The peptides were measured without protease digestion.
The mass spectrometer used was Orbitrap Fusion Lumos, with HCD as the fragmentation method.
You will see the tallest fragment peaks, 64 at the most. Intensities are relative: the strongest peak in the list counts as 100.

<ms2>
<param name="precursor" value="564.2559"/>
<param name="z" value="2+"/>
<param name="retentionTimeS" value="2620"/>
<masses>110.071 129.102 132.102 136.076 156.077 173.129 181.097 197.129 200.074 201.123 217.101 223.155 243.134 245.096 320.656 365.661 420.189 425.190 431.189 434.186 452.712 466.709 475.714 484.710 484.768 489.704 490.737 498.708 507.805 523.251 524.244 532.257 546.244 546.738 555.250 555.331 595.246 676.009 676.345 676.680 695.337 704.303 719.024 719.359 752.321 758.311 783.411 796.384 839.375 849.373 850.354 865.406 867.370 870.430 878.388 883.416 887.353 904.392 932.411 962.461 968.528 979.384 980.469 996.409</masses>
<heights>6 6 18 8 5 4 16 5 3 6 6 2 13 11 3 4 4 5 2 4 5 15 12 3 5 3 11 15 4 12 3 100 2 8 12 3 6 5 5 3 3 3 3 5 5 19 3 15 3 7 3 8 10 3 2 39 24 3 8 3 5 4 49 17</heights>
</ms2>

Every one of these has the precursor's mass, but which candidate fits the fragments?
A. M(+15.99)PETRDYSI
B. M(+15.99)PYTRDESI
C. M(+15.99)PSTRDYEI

Answer: C
Series b and y, matched ions: 7 for A, 7 for B and 12 for C.

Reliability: firm, 99%
Ions assigned: 132.102 [y1], 136.076 [imm. Y], 181.097 [b2-CH4SO], 217.101 [a2], 243.134 [y2-H2O], 245.096 [b2], 434.186 [b7++], 489.704 [b8-H2O++], 490.737 [y8++], 498.708 [b8++], 532.257 [parent-CH4SO++], 555.250 [parent-H2O++], 695.337 [y5], 704.303 [b6], 796.384 [y6], 839.375 [a7], 865.406 [y7-H2O], 867.370 [b7], 883.416 [y7], 932.411 [b8-CH4SO], 962.461 [y8-H2O], 979.384 [b8-NH3], 980.469 [y8], 996.409 [b8]